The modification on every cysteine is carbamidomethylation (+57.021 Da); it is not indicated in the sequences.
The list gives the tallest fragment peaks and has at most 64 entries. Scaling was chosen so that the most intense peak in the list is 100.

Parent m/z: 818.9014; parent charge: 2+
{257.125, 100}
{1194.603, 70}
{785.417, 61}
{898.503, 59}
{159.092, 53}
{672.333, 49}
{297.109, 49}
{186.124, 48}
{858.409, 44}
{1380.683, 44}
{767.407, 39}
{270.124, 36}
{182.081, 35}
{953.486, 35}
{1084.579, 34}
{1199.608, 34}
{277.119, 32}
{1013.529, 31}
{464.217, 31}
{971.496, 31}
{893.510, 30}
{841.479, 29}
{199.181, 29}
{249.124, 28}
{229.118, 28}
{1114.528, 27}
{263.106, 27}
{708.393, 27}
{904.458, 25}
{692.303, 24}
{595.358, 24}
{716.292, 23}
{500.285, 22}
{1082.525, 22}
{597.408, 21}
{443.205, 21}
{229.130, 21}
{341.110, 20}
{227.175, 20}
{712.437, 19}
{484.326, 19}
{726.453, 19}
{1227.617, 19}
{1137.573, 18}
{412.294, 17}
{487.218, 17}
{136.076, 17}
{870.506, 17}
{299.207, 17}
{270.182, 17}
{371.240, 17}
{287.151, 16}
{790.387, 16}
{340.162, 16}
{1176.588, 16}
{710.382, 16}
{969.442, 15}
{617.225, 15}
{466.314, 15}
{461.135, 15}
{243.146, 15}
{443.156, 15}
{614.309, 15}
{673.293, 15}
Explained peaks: {"y1 +Y": 182.081, "y2 +D": 297.109, "y6": 708.393, "y8 +GK": 893.510, "y10 +DE": 1137.573, "y11 +G": 1194.603, "y12 +W": 1380.683, "y14++ +AQ": 790.387, "b3 +GAQ": 257.125, "b4 +W": 443.205, "b11": 1114.528, "b12 +I": 1227.617, "b12++": 614.309, "y11-H2O": 1176.588, "a3": 229.130, "GKG internal": 243.146, "GKI internal": 299.207, "GKGK internal": 371.240, "GKII internal": 412.294, "imm. Y": 136.076, "imm. W": 159.092}
Top candidate: GAQWGDEGKGKIIDY - confident, 99%
PTMs: none
Explained intensity: 36%
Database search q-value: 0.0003
Source protein: Adenylosuccinate synthetase (adss-1, P91134)
Location: 36-50
Taxon: Caenorhabditis elegans
Precursor neutral mass: 1635.788 Da

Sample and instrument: Organism: Caenorhabditis elegans. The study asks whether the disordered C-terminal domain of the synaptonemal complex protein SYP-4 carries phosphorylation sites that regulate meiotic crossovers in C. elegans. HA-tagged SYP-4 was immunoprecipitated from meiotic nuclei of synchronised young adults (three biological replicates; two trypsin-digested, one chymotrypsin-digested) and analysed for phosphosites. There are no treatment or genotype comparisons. Experimental condition: strain: syp-4::ha(ie29); gfp::cosa-1(meIs8); genotype: HA-tagged SYP-4, GFP-tagged COSA-1; material: meiotic nuclei from germline; time: young adult (48 hours after L1); medium: peptone-enriched nematode growth medium with E. coli OP50; treatment: bait: anti-HA antibody (SYP-4::HA); extract: anti-HA immunoprecipitation, in-gel digestion. Enzymatic digestion was performed using chymotrypsin.